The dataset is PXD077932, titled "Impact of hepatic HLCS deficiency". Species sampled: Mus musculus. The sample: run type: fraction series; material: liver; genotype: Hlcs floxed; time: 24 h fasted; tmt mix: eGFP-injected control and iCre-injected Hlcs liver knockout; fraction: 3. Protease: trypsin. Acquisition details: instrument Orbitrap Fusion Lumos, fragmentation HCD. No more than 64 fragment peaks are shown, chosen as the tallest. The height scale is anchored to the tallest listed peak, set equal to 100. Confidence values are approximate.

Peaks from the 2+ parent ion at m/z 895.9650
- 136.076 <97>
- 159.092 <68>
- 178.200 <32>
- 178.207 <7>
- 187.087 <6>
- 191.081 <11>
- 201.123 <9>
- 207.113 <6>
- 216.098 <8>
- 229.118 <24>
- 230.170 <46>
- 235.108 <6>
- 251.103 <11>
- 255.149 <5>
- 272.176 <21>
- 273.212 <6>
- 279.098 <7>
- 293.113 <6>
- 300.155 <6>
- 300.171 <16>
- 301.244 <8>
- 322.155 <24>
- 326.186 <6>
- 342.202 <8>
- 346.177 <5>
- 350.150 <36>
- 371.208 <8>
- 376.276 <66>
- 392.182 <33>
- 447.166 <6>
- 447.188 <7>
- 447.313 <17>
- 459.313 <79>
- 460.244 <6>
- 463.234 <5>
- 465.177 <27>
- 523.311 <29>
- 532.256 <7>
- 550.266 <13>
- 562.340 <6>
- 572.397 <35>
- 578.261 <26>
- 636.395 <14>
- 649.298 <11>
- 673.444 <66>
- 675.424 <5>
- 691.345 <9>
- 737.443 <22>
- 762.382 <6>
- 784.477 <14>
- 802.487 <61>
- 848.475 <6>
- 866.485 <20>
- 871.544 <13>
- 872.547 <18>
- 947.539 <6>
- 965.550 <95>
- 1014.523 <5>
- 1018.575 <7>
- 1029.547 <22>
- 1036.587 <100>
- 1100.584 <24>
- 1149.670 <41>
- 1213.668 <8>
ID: LDYWLAYETIM(+15.99)K(+229.16) (confidence 0.99)
Formula: C82[13C]4H128N15[15N]O23S
Calculated monoisotopic mass: 1789.9163 Da
Precursor error: -0.5 ppm
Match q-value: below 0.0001
From protein: L-gulonolactone oxidase (Gulo, P58710)
Location: 377-388
Observed mass: 1789.915 Da
Order taken from the database: L1-D2
Matched peaks: 376.276 = y(1) | 523.311 = y(2) | 636.395 = y(3) | 737.443 = y(4) | 866.485 = y(5) | 1029.547 = y(6) | 1100.584 = y(7) | 1213.668 = y(8) | 229.118 = b(2) | 392.182 = b(3) | 578.261 = b(4) | 691.345 = b(5) | 762.382 = b(6) | 459.313 = y(2)-CH4SO | 572.397 = y(3)-CH4SO | 673.444 = y(4)-CH4SO | 802.487 = y(5)-CH4SO | 848.475 = y(5)-H2O | 965.550 = y(6)-CH4SO | 1036.587 = y(7)-CH4SO | 1149.670 = y(8)-CH4SO | 201.123 = a(2) | 550.266 = a(4) | 371.208 = internal WLA | 463.234 = internal YWL | 465.177 = internal DYW | 136.076 = immonium Y | 159.092 = immonium W | 230.170 = intact tag